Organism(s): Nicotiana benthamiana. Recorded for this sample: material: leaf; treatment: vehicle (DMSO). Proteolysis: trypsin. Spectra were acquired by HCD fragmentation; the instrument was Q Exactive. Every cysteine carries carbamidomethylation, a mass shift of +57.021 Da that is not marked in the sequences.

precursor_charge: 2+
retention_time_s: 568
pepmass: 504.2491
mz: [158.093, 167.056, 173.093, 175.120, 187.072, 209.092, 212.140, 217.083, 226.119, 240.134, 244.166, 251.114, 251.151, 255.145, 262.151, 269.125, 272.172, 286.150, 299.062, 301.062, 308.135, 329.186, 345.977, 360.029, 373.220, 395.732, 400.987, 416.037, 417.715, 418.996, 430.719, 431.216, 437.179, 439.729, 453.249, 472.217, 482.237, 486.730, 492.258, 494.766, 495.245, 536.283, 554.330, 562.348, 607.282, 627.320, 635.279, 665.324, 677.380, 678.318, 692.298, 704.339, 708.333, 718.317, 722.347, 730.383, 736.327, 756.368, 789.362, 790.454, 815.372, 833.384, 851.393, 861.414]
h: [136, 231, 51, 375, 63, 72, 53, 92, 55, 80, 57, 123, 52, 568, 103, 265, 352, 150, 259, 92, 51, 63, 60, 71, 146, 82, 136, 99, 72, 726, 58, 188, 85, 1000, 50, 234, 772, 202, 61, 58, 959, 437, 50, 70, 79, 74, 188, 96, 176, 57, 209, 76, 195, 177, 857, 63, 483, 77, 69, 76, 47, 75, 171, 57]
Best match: ERGEYTPR
Confidence: 99%
Competing matches: -
Theoretical neutral mass: 1006.4832 Da | Precursor error: +0.4 ppm | Cleavages seen: 7 of 7 | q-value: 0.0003 | Measured neutral mass: 1006.484 Da | Order not shown by the fragments: none
Marked peaks: 175.120 y1 +R; 272.172 y2 +P; 373.220 y3 +T; 536.283 y4 +Y; 665.324 y5 +E; 722.347 y6 +G; 439.729 y7^2 +R; 286.150 b2 +ER; 472.217 b4 +GE; 635.279 b5 +Y; 736.327 b6 +T; 833.384 b7 +P; 158.093 y1-17; 255.145 y2-17; 704.339 y6-18; 430.719 y7-18^2; 431.216 y7-17^2; 269.125 b2-17; 718.317 b6-18; 815.372 b7-18; 607.282 a5; 708.333 a6; 495.245 parent-18^2; 187.072 internal-GE